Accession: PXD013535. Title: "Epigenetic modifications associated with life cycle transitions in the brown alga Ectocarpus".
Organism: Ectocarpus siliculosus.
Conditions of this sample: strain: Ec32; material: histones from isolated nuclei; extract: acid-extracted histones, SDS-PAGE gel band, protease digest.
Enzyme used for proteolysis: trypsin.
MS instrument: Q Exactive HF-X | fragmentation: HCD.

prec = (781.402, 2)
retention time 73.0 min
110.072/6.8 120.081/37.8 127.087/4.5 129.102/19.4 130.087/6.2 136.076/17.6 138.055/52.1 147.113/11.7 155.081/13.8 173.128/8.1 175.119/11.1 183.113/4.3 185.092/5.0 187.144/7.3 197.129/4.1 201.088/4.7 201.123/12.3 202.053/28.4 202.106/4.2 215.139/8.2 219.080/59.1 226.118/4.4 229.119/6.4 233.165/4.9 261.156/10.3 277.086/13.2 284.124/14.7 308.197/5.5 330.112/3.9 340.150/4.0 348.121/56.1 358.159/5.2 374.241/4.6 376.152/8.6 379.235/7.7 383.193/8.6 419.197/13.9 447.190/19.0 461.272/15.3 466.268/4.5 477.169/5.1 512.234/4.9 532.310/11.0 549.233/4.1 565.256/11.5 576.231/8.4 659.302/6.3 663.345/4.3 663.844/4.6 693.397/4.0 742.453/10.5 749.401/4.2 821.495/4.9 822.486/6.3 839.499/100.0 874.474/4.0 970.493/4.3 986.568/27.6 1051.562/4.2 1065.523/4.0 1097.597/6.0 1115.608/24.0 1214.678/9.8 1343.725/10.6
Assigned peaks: y1 = 147.113, y2 = 261.156, y3 = 374.241, y4 = 461.272, y5 = 532.310, y7 = 742.453, y8 = 839.499, y9 = 986.568, y10 = 1115.608, y11 = 1214.678, y12 = 1343.725, b2 = 219.080, b3 = 348.121, b4 = 447.190, b5 = 576.231, y1-18 = 129.102, y1-17 = 130.087, y8-18 = 821.495, y10-18 = 1097.597, y12-17^2+ = 663.844, b2-64 = 155.081, b3-64 = 284.124, b3-18 = 330.112, b4-64 = 383.193, b5-64 = 512.234, b6-64 = 659.302, a4 = 419.197, precursor-64^2+ = 749.401, internal SL-28 = 173.128, internal SL-18 = 183.113, internal SL = 201.123, internal EV = 229.119, internal M[Oxidation]E = 277.086, internal PPL = 308.197, internal EVE-18 = 340.150, internal EVE = 358.159, internal M[Oxidation]EV = 376.152, internal PPLA = 379.235, internal PPLAS = 466.268, immonium F = 120.081
Possible sequences:
1) AM[Oxidation]EVEFPPLASLNK: 0.99
PTMs: oxidation on M2 | Formula: C70H112N16O22S | Monoisotopic mass: 1560.7858 Da | Organism: Ectocarpus siliculosus | Neutral mass: 1560.789 Da | Order not shown by the fragments: A1-M2, P8-L9